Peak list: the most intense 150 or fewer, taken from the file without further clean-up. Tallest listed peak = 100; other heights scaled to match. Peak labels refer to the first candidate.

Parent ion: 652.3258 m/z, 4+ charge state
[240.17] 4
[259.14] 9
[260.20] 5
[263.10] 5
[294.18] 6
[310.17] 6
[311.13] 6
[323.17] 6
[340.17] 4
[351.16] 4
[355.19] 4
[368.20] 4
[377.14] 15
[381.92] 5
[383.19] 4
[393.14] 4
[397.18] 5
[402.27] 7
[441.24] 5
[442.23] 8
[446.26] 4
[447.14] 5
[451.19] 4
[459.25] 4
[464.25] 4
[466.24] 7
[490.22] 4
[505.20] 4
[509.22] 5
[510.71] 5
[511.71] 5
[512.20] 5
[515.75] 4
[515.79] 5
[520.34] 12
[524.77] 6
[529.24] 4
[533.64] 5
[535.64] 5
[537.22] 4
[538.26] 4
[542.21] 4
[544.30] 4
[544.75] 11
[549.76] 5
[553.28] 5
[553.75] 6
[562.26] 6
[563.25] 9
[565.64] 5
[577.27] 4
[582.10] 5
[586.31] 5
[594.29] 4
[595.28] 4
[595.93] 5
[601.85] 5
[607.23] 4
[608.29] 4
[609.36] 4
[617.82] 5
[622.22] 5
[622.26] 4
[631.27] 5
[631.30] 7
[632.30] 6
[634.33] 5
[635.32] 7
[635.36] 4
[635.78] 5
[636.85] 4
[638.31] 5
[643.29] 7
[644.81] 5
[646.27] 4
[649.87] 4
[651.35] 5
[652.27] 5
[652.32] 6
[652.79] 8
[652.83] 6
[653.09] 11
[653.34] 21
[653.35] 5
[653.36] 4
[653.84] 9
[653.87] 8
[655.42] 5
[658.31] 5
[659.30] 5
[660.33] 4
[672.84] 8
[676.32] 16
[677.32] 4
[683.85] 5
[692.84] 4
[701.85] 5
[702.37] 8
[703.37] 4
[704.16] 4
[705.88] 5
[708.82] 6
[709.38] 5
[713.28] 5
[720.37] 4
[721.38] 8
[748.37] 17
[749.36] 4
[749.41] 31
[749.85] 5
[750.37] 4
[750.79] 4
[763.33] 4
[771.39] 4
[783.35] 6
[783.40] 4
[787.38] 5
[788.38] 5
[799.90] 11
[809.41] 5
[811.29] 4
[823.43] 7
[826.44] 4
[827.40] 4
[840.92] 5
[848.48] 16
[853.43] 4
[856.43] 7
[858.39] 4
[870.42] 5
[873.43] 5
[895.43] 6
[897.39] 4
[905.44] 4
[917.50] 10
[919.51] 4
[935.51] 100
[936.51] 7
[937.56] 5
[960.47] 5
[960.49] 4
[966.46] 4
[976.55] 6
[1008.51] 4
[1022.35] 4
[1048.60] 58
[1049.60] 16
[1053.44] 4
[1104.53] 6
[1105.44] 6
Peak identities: no ion series assigned
Matches: none found
Neutral mass: 2605.274 Da

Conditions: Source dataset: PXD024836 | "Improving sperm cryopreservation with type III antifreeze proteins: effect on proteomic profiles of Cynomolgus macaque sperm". Conditions of this sample: organism: Macaca fascicularis; material: sperm. Digest: trypsin. Spectrometer: timsTOF Pro.